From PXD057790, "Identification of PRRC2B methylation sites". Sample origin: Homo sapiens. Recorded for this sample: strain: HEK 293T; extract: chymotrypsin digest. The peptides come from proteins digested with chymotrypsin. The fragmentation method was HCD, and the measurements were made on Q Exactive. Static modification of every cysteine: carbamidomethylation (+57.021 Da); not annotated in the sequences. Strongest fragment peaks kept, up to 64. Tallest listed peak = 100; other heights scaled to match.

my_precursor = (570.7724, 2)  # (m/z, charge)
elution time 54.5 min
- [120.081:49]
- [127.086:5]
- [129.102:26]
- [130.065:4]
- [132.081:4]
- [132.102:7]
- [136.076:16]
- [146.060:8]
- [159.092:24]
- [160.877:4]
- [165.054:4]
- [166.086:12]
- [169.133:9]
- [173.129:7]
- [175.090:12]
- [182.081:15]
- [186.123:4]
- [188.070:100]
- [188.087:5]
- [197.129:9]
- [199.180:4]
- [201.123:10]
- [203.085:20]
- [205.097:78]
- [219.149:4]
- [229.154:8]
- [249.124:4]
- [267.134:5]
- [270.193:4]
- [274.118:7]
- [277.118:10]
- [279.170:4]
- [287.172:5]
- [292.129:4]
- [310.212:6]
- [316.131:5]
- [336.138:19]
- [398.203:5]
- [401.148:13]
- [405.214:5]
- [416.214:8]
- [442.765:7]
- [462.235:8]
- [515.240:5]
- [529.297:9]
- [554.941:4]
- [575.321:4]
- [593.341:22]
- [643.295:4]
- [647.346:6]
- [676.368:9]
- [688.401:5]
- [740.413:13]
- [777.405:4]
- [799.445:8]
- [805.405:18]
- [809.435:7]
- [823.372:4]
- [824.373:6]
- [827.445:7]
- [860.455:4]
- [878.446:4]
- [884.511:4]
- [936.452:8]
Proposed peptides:
#1 TGKELFEMW | very high, 99%
Elemental formula: C53H77N11O15S
Theoretical neutral mass: 1139.5321 Da
Precursor mass error: -1.7 ppm
Cleavages seen: 6 of 8
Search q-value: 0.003
Source protein: Large ribosomal subunit protein mL44 (MRPL44, Q9H9J2)
Residues: 224-232
Measured neutral mass: 1139.530 Da
Specificity: one end was not made by the enzyme
Matched peaks:
- [120.081:49] <F immonium>
- [127.086:5] <none>
- [129.102:26] <none>
- [130.065:4] <none>
- [132.081:4] <none>
- [132.102:7] <none>
- [136.076:16] <none>
- [146.060:8] <none>
- [159.092:24] <W immonium>
- [160.877:4] <none>
- [165.054:4] <none>
- [166.086:12] <none>
- [169.133:9] <none>
- [173.129:7] <none>
- [175.090:12] <none>
- [182.081:15] <none>
- [186.123:4] <none>
- [188.070:100] <none>
- [188.087:5] <none>
- [197.129:9] <none>
- [199.180:4] <none>
- [201.123:10] <none>
- [203.085:20] <none>
- [205.097:78] <y1>
- [219.149:4] <none>
- [229.154:8] <none>
- [249.124:4] <none>
- [267.134:5] <none>
- [270.193:4] <none>
- [274.118:7] <none>
- [277.118:10] <none>
- [279.170:4] <none>
- [287.172:5] <b3>
- [292.129:4] <none>
- [310.212:6] <none>
- [316.131:5] <none>
- [336.138:19] <y2>
- [398.203:5] <b4-H2O>
- [401.148:13] <none>
- [405.214:5] <none>
- [416.214:8] <b4>
- [442.765:7] <none>
- [462.235:8] <none>
- [515.240:5] <none>
- [529.297:9] <b5>
- [554.941:4] <none>
- [575.321:4] <none>
- [593.341:22] <none>
- [643.295:4] <none>
- [647.346:6] <none>
- [676.368:9] <b6>
- [688.401:5] <none>
- [740.413:13] <none>
- [777.405:4] <none>
- [799.445:8] <none>
- [805.405:18] <b7>
- [809.435:7] <none>
- [823.372:4] <none>
- [824.373:6] <none>
- [827.445:7] <none>
- [860.455:4] <none>
- [878.446:4] <none>
- [884.511:4] <none>
- [936.452:8] <b8>